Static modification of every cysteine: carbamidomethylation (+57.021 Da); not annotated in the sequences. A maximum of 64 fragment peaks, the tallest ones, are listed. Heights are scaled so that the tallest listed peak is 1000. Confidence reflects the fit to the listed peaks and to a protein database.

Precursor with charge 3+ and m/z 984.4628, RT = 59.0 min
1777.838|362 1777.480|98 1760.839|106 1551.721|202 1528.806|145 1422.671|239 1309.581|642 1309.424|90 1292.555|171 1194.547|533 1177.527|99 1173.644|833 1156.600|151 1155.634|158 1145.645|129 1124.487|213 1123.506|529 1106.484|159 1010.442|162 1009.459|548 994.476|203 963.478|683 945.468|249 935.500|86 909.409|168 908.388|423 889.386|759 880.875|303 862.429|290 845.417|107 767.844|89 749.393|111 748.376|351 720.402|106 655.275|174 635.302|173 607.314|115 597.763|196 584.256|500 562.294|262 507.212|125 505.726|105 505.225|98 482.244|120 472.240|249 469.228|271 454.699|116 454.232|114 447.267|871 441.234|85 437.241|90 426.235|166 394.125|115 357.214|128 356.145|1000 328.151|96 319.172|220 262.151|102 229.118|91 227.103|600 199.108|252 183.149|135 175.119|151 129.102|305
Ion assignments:
y_1 +R: 175.12
y_2 +S: 262.15
y_3 +G: 319.17
y_4 +K: 447.27
y_5 +D: 562.29
y_8 +CGE: 908.39
y_8++: 454.70
y_9++ +T: 505.23
y_11++ +AN: 597.76
y_12++ +D: 655.28
y_16++: 889.39
b_3 +KLD: 357.21
b_4 +D: 472.24
b_5 +Y: 635.30
b_7 +LN: 862.43
b_8 +T: 963.48
b_8++: 482.24
y_16-NH3++: 880.88
b_4-H2O: 454.23
b_8-H2O: 945.47
internal PEE: 356.15
internal DDY: 394.13
internal LNTP: 426.24
internal PLPE: 437.24
internal LPEE: 469.23
internal LDDY: 507.21
internal PEEID: 584.26
y_9++ M+1: 505.73
Peptide: KLDDYLNTPLPEEIDANTCGEDKGSR selected as M+1
Assignment confidence: probable, 90%
Monoisotopic mass: 2949.3662 Da
Backbone bonds with an ion: 15 of 25
From protein: Chloride intracellular channel protein 5 (CLIC5, Q9NZA1)
Precursor neutral mass: 2950.367 Da (M+1 peak)

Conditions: The sample was prepared from Homo sapiens. Experimental condition: clinical group: histologically normal; time: fetal; material: gut; extract: basic reversed-phase peptide fractionation; method: basic reversed-phase fractionation, LTQ Orbitrap Elite; fraction: 04. Digestion protease: trypsin. Note that fragmentation was by HCD.